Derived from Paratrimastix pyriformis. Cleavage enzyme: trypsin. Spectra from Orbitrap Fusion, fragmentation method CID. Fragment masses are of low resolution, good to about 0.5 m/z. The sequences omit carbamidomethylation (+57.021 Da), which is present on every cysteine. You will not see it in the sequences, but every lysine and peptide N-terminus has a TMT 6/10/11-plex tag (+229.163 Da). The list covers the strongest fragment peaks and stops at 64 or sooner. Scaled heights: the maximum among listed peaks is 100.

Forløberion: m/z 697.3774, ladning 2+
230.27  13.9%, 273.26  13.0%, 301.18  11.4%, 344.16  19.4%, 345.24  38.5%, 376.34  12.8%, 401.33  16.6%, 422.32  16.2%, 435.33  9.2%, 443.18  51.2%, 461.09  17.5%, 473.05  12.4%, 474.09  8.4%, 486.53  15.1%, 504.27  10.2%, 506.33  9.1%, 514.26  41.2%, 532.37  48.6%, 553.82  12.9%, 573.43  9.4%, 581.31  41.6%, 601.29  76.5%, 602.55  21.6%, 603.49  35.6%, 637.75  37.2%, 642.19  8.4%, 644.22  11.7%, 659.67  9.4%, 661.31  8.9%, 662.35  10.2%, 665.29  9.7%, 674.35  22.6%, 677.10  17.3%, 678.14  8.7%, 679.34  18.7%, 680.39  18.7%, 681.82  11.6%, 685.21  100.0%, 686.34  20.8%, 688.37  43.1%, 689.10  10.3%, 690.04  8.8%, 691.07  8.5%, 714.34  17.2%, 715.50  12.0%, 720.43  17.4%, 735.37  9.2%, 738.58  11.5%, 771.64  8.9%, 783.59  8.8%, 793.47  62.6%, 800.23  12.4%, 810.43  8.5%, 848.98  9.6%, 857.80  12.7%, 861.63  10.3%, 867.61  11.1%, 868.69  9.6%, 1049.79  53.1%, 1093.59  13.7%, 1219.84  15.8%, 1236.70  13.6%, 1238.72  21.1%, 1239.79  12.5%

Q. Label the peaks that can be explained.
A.
- 273.26: a1
- 301.18: b1
- 486.53: b3
- 573.43: a4
- 601.29: b4
- 688.37: precursor-18^2
- 714.34: b5
- 793.47: y6
- 861.63: b6
- 1093.59: y9

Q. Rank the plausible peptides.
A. AGQDIFNMLR (prob. 99%)

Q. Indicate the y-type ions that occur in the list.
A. y6 and y9.

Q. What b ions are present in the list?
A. b1, b3, b4, b5 and b6.

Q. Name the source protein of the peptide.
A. Kinesin-like protein (PAPYR_3105, A0ABQ8UPW0), residues 243 to 252.